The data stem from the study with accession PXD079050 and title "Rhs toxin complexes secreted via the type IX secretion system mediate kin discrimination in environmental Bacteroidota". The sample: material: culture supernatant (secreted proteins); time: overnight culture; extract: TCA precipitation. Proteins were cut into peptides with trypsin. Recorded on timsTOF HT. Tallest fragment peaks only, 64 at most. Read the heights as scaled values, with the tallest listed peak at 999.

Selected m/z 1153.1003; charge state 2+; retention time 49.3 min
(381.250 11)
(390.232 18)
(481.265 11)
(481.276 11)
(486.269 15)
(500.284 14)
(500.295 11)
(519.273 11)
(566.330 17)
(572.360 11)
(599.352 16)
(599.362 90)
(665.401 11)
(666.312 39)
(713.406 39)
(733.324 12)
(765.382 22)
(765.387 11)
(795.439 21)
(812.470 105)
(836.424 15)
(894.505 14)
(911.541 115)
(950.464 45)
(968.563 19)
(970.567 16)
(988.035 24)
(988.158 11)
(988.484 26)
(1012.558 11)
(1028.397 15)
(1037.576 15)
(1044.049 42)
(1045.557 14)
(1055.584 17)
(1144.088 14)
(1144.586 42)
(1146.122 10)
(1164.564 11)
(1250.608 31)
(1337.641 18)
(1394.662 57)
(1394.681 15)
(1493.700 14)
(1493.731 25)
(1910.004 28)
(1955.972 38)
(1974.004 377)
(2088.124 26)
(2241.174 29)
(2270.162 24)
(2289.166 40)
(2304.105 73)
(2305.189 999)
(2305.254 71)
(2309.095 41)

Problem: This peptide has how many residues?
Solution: Residue count: 23.

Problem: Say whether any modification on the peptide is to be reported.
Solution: Yes. Mods: oxidation on M18.

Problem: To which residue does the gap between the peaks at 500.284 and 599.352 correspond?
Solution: A gap of 99.068 fits valine (V), residue mass 99.068.

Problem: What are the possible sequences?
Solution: FALPAVNVVGSSNVNAVM(+15.99)ETAAK
Confidence: secure

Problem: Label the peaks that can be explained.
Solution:
  381.250 int. LPAV
  390.232 y4
  481.276 int. PAVNV
  500.284 b5
  519.273 y5
  599.352 b6
  666.312 y6
  713.406 b7
  765.382 y7
  795.439 b8-NH3
  812.470 b8
  836.424 y8
  894.505 b9-NH3
  911.541 b9
  950.464 y9
  968.563 b10
  1037.576 b11-H2O
  1044.049 y21++
  1055.584 b11
  1144.088 prec-H2O++
  1144.586 prec-NH3++
  1250.608 y12
  1337.641 y13
  1394.662 y14
  1493.731 y15
  1910.004 y20-CH4SO
  1955.972 y20-H2O
  1974.004 y20
  2305.189 prec

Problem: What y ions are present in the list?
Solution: y4, y5, y6, y7, y8, y9, y12, y13, y14, y15, y20 and y21.